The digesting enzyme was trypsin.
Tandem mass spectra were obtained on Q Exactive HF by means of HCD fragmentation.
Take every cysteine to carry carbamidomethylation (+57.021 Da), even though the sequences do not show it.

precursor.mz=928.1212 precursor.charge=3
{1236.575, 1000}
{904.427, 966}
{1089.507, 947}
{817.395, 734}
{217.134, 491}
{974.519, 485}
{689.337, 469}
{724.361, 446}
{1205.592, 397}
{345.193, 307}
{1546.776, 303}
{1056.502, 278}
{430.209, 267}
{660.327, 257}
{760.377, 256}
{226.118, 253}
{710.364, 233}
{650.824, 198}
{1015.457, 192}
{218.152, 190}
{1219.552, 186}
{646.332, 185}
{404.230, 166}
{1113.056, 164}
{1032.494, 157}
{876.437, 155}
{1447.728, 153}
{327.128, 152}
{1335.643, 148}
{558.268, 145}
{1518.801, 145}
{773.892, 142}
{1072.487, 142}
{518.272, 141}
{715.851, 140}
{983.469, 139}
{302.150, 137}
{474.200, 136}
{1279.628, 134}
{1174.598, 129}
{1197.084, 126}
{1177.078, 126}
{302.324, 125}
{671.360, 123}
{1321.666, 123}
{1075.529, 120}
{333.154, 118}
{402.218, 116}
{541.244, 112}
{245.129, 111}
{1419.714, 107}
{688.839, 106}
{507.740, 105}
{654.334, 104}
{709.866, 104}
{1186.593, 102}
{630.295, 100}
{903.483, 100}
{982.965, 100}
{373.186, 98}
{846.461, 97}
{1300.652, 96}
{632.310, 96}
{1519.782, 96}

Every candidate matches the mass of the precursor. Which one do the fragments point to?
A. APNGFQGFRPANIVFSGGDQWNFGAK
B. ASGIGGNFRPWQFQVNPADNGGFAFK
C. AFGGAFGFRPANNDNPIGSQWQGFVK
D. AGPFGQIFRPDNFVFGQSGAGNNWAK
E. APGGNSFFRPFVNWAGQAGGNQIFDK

Choice D, AGPFGQIFRPDNFVFGQSGAGNNWAK.

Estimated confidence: very high, 99%
Marked peaks: 218.152 [y(2)], 404.230 [y(3)], 518.272 [y(4)], 632.310 [y(5)], 689.337 [y(6)], 760.377 [y(7)], 817.395 [y(8)], 904.427 [y(9)], 1032.494 [y(10)], 1089.507 [y(11)], 1236.575 [y(12)], 1335.643 [y(13)], 982.965 [y(18)²⁺], 1056.502 [y(19)²⁺], 1113.056 [y(20)²⁺], 1177.078 [y(21)²⁺], 1205.592 [y(22)²⁺], 226.118 [b(3)], 373.186 [b(4)], 430.209 [b(5)], 558.268 [b(6)], 671.360 [b(7)], 974.519 [b(9)], 1186.593 [b(11)], 1300.652 [b(12)], 650.824 [b(12)²⁺], 1447.728 [b(13)], 724.361 [b(13)²⁺], 1546.776 [b(14)], 773.892 [b(14)²⁺], 1015.457 [y(10)-NH3], 507.740 [y(10)-H2O²⁺], 1072.487 [y(11)-NH3], 1219.552 [y(12)-NH3], 1197.084 [y(22)-NH3²⁺], 541.244 [b(6)-NH3], 715.851 [b(13)-NH3²⁺], 345.193 [a(4)], 1419.714 [a(13)], 217.134 [int PF-CO], 245.129 [int PF], 302.150 [int GPF], 327.128 [int PDN], 333.154 [int FGQ], 474.200 [int PDNF], 983.469 [y(18)²⁺ M+1]